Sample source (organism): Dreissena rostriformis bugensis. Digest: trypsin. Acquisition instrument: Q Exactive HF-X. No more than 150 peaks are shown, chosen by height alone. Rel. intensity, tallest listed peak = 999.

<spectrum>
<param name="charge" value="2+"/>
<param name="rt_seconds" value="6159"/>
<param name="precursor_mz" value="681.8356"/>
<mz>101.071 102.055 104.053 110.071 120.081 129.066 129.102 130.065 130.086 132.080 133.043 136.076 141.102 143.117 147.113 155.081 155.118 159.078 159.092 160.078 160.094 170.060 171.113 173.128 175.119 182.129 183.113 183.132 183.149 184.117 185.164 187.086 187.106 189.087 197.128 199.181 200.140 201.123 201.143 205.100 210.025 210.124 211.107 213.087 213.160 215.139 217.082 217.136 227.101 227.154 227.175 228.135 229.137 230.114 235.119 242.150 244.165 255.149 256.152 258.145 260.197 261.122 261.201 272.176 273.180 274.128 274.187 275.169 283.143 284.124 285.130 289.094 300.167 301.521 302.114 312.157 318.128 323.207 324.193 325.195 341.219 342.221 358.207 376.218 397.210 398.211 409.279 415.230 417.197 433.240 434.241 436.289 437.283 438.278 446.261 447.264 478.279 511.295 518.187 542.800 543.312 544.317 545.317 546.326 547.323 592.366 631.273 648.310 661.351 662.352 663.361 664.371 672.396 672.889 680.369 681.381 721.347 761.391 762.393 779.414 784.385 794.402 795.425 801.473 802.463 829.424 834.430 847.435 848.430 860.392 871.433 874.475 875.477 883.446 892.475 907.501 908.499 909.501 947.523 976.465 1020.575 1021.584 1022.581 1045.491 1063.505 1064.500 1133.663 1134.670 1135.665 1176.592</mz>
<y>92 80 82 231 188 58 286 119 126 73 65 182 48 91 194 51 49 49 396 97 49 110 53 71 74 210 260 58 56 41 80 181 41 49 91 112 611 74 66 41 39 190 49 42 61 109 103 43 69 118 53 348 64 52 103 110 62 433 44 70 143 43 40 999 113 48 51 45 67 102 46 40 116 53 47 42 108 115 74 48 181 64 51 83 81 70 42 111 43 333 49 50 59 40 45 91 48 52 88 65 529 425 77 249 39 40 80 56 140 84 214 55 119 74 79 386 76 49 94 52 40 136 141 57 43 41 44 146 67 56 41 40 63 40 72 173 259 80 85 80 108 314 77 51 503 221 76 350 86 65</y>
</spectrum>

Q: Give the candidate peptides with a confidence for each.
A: WISEWDIGTQK (prob. 99%)

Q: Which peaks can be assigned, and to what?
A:
a2: 272.176
y9: 1063.505
immonium W: 159.092
y4: 433.240
y1-H2O: 129.102
y5: 546.326
y9 iso1: 1064.500
y1: 147.113
y7: 847.435
y6: 661.351
y1-NH3: 130.086
b2: 300.167
a2 iso1: 273.180
y4-H2O: 415.230
immonium Q: 101.071
internal SEWD: 518.187
y6 iso1: 662.352
y3: 376.218
immonium E: 102.055
y8: 976.465
y2-NH3: 258.145
y7 iso1: 848.430
y10: 1176.592
y9-H2O: 1045.491
y3-H2O: 358.207
y4 iso1: 434.241
immonium W iso1: 160.094
y2: 275.169
y7-H2O: 829.424

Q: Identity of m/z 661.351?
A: m/z 661.351 is labelled y6, which refers to the last 6 residues (DIGTQK), charge 1+.

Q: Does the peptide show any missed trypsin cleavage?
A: None present.

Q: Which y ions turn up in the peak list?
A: y1, y2, y3, y4, y5, y6, y7, y8, y9 and y10.

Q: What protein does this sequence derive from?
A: Eukaryotic translation initiation factor 3 subunit M (DPMN_000778, A0A9D4MK79, Dreissena polymorpha), residues 152 to 162.